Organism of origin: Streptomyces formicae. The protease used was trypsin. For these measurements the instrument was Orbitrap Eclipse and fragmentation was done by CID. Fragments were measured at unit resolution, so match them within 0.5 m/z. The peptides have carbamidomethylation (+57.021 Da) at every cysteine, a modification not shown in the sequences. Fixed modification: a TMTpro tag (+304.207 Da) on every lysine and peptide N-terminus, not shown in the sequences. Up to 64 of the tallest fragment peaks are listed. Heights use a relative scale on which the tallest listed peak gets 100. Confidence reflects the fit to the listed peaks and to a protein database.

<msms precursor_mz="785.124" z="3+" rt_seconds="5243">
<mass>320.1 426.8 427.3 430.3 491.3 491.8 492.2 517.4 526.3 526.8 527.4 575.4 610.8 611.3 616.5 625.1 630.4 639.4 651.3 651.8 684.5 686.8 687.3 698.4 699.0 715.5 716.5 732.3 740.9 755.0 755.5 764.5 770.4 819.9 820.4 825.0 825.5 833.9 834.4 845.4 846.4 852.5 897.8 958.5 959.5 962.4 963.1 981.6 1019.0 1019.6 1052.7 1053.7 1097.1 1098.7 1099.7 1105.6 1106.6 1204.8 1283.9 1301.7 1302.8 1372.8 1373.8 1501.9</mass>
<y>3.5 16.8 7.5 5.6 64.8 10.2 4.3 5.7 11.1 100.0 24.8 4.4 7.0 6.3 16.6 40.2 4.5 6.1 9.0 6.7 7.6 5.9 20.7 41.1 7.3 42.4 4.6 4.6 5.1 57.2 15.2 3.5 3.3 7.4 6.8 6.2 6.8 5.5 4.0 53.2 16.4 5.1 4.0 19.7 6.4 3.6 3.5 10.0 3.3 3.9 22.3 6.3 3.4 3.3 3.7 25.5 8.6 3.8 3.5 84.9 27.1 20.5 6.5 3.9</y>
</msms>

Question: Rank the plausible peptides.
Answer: LVVVHEAPVFLGTGAEIAAR
Estimated confidence: confident, 99%

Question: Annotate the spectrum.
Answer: [(526.8, "b7++"), (1301.7, "y13"), (491.3, "b6++"), (755.0, "b11++"), (845.4, "y9"), (715.5, "b4"), (698.4, "b10++"), (625.1, "b9++"), (1302.8, "y13 iso1"), (1105.6, "y11"), (1052.7, "b7"), (687.3, "y7"), (1372.8, "y14"), (958.5, "y10"), (426.8, "b5++"), (616.5, "b3"), (846.4, "y9 iso1"), (981.6, "b6"), (651.3, "y13++"), (1106.6, "y11 iso1"), (819.9, "y16++"), (1373.8, "y14 iso1"), (1053.7, "b7 iso1"), (825.0, "b13-H2O++"), (686.8, "y14++"), (517.4, "b2"), (430.3, "y4"), (852.5, "b5"), (716.5, "b4 iso1"), (630.4, "y6"), (575.4, "b8++"), (1501.9, "y15"), (1204.8, "y12"), (770.4, "y8-H2O"), (1019.0, "b17++")]

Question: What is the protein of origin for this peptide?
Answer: Pyruvate dehydrogenase E1 component beta subunit (KY5_4134, A0A291QC07), residues 258 to 277.